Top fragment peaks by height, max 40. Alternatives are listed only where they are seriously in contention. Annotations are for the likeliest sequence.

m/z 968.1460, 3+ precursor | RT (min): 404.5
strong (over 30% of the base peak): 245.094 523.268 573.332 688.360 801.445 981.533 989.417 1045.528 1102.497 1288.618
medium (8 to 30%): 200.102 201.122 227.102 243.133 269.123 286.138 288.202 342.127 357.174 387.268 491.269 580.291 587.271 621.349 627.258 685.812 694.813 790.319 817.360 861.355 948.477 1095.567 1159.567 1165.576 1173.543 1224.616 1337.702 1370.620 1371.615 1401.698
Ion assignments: 288.202 = y2; 387.268 = y3; 573.332 = y5; 688.360 = y6; 801.445 = y7; 948.477 = y8; 1045.528 = y9; 523.268 = y9++; 1159.567 = y10; 580.291 = y10++; 1288.618 = y11; 1401.698 = y12; 286.138 = b3; 627.258 = b6; 790.319 = b7; 861.355 = b8; 989.417 = b9; 1102.497 = b10; 1173.543 = b11; 981.533 = y9-CH4SO; 491.269 = y9-CH4SO++; 1095.567 = y10-CH4SO; 1224.616 = y11-CH4SO; 1337.702 = y12-CH4SO; 1370.620 = b13-H2O; 200.102 = internal-AQ; 201.122 = internal-SI; 243.133 = internal-IE; 245.094 = internal-PM[Oxidation]; 342.127 = internal-PDE; 357.174 = internal-IEN; 1371.615 = b13-H2O 13C
ID: LGDPDEYAQLAQSIIENPM[Oxidation]LN[Deamidated]GEVIR
Reliability: 0.99
Other possibilities: none
Formula: C125H200N32O45S
Precursor error: +3.3 ppm
Explained intensity: 87%
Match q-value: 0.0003
Protein match: 3-hydroxyacyl-CoA dehydrogenase type-2 (TRIADDRAFT_22420, B3RSU4)
Position in protein: 227-252

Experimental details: Organism(s): Trichoplax sp. H2. Recorded for this sample: material: whole animals. Protease for the digest: trypsin. Precursors were fragmented using HCD; instrument: Q Exactive.